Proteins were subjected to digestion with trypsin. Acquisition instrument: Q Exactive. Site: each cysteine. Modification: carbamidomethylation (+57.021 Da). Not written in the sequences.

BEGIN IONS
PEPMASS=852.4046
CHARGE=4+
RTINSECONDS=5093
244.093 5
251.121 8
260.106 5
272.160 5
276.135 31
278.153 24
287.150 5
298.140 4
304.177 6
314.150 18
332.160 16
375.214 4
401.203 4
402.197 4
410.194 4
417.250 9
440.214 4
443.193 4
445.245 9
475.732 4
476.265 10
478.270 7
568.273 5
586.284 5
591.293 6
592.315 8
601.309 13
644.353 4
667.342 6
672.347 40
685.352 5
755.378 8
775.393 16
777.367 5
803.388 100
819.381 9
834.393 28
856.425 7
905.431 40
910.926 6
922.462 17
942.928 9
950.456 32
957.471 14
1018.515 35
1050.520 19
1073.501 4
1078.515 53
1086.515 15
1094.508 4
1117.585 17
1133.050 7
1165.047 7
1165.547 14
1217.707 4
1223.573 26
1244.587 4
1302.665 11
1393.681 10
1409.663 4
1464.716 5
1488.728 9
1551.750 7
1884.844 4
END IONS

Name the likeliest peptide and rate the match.
FRAPEAMFQPSFLGM[Oxidation]ESAGIHETTYNSIMK (near certain)

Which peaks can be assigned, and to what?
278.153 y2, 478.270 y4, 592.315 y5, 755.378 y6, 856.425 y7, 957.471 y8, 1086.515 y9, 1223.573 y10, 1393.681 y12, 1464.716 y13, 1551.750 y14, 1884.844 y17, 942.928 y17^2, 1165.047 y21^2, 304.177 b2, 375.214 b3, 601.309 b5, 672.347 b6, 803.388 b7, 402.197 b7^2, 950.456 b8, 475.732 b8^2, 1078.515 b9, 1409.663 b12, 910.926 y17-CH4SO^2, 1133.050 y21-CH4SO^2, 287.150 b2-NH3, 1244.587 b11-H2O, 644.353 a6, 775.393 a7, 922.462 a8, 1050.520 a9, 276.135 int FQ, 298.140 int APE, 314.150 int PSF-H2O, 332.160 int PSF, 445.245 int PSFL, 1165.547 y21^2 iso1

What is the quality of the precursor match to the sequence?
The theoretical m/z is 852.4031, which gives an error of +1.8 ppm.